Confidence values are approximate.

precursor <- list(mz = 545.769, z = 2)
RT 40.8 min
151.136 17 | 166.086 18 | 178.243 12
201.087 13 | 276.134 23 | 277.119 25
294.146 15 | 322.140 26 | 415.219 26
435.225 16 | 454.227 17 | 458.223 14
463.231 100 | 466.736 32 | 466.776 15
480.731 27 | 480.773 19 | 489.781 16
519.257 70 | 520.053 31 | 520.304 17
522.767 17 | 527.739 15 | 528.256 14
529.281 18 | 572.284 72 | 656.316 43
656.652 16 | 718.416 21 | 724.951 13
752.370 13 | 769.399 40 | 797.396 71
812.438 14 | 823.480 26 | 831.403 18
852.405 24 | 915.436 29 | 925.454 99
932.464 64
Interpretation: SAYLHPQQF
Chance of being right: 99%
Modified residues: none
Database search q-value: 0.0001
Source protein: Tripartite motif-containing protein 26 (TRIM26, Q12899)
Species: Homo sapiens
Neutral mass: 1089.523 Da
Assignments: 166.086: y1; 294.146: y2; 519.257: y4; 656.316: y5; 769.399: y6; 932.464: y7; 466.736: y7 2+; 322.140: b3; 435.225: b4; 572.284: b5; 797.396: b7; 925.454: b8; 463.231: b8 2+; 276.134: y2-H2O; 277.119: y2-NH3; 752.370: y6-NH3; 915.436: y7-NH3; 458.223: y7-NH3 2+; 454.227: b8-H2O 2+

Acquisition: The sample was sourced from Homo sapiens. Recorded for this sample: material: CD34-enriched hematopoietic progenitor cells from mobilized blood; clinical group: benign (no hematological malignancy); extract: HLA class I peptides (W6/32 immunoaffinity); method: nano-LC-MS/MS, Orbitrap Fusion Lumos, CID, positive. Peptides analyzed as is, no protease digest. For these spectra the fragmentation method was CID.